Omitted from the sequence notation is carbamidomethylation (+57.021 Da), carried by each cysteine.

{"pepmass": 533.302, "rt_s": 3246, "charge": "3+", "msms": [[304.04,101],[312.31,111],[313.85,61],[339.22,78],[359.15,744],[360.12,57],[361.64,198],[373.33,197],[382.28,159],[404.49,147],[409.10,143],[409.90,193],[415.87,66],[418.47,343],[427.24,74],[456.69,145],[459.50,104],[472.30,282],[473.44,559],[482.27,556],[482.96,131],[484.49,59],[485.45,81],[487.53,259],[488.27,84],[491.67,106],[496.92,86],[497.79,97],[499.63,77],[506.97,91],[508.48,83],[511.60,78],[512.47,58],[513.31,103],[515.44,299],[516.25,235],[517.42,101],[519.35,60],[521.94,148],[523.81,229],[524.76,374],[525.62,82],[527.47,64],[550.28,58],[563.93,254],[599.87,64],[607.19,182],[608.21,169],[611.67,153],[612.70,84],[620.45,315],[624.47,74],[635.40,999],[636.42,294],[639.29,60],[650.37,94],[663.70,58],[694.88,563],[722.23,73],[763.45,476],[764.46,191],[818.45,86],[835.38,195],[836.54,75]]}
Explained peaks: 359.15 -> y3; 472.30 -> y4; 635.40 -> y5; 763.45 -> y6; 487.53 -> y8++; 361.64 -> b7++; 835.38 -> b8; 418.47 -> b8++; 482.27 -> b9++; 563.93 -> b10++; 620.45 -> b11++; 473.44 -> b9-H2O++; 360.12 -> y3 isotope; 636.42 -> y5 isotope; 764.46 -> y6 isotope; 836.54 -> b8 isotope
Best match: QGKPVDPLQYLPSR (almost certain)
Modified residues: none
Formula: C72H116N20O21
Theoretical neutral mass: 1596.8624 Da
Matched intensity: 49%
Bond coverage: 6 of 13
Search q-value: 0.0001
Observed mass: 1596.884 Da
Residues whose order the peaks leave open: Q1-D6, P12-R14

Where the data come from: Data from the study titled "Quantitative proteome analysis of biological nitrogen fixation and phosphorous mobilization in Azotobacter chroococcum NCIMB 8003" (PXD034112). The sample: organism: Azotobacter chroococcum; strain: NCIMB 8003; material: cells. Digestion: trypsin. Tandem mass spectra were obtained on Orbitrap Fusion by means of CID fragmentation. Fragments were measured at unit resolution, so match them within 0.5 m/z.